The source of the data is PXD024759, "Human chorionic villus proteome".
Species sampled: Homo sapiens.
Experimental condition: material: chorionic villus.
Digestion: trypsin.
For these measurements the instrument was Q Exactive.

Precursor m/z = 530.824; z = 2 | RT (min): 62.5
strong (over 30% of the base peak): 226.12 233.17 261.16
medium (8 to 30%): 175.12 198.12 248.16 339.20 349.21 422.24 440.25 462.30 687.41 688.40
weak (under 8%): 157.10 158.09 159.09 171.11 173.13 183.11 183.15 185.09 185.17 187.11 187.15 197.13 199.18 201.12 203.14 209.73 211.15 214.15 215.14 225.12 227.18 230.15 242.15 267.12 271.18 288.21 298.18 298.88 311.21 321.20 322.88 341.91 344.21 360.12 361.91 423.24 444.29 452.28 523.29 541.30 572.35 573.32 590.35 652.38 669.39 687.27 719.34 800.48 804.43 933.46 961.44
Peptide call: LFIPQITTK
Chance of being right: 0.99
Elemental formula: C51H85N11O13
Backbone bonds with an ion: 6 of 8
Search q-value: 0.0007
Fragment annotation: [(183.15, "internal IP-CO"), (187.15, "internal IT-CO"), (197.13, "internal IT-H2O"), (198.12, "internal PQ-CO"), (211.15, "internal IP"), (214.15, "internal QI-CO"), (215.14, "internal IT"), (226.12, "internal PQ"), (230.15, "y2-H2O"), (233.17, "a2"), (242.15, "internal QI"), (248.16, "y2"), (261.16, "b2"), (339.20, "internal IPQ"), (344.21, "y6++"), (349.21, "y3"), (440.25, "internal PQIT"), (444.29, "y4-H2O"), (462.30, "y4"), (541.30, "internal PQITT"), (573.32, "y5-NH3"), (590.35, "y5"), (669.39, "y6-H2O"), (687.41, "y6"), (800.48, "y7")]